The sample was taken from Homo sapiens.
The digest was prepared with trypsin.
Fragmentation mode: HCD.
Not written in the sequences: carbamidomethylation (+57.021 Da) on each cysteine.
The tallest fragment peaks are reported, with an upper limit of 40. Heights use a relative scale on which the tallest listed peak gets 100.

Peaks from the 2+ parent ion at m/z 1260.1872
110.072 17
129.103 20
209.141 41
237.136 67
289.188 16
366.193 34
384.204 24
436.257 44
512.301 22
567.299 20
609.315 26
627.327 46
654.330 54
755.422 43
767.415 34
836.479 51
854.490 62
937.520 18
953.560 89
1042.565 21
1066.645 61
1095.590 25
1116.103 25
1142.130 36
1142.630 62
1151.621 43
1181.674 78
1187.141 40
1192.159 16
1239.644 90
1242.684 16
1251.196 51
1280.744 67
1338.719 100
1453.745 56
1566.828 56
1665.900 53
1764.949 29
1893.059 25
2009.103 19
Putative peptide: HVFKDKVVLDVGSGTGILSMFAAK
How sure: firm
PTMs: none; Precursor mass error: -0.8 ppm; Intensity explained: 97%; Bonds covered: 19 of 23; Protein match: Protein arginine N-methyltransferase 8 (PRMT8, Q9NR22); Location: 108-131; Observed mass: 2518.360 Da; Order not fixed by the main ion series: H1-V2, G12-S13, G14-T15, G16-I17
Fragment annotation: 110.072 = immonium H | 129.103 = y1-18 | 209.141 = a2 | 237.136 = b2 | 289.188 = y3 | 366.193 = b3-18 | 384.204 = b3 | 436.257 = y4 | 512.301 = b4 | 567.299 = y5 | 609.315 = b5-18 | 627.327 = b5 | 654.330 = y6 | 755.422 = b6 | 767.415 = y7 | 836.479 = b7-18 | 854.490 = b7 | 937.520 = y9 | 953.560 = b8 | 1042.565 = b20^2 | 1066.645 = b9 | 1095.590 = y11 | 1116.103 = b21^2 | 1142.130 = y22^2 | 1142.630 = y22^2 13C | 1151.621 = b22^2 | 1181.674 = b10 | 1187.141 = b23^2 | 1239.644 = y13 | 1251.196 = precursor-18^2 | 1280.744 = b11 | 1338.719 = y14 | 1453.745 = y15 | 1566.828 = y16 | 1665.900 = y17 | 1764.949 = y18 | 1893.059 = y19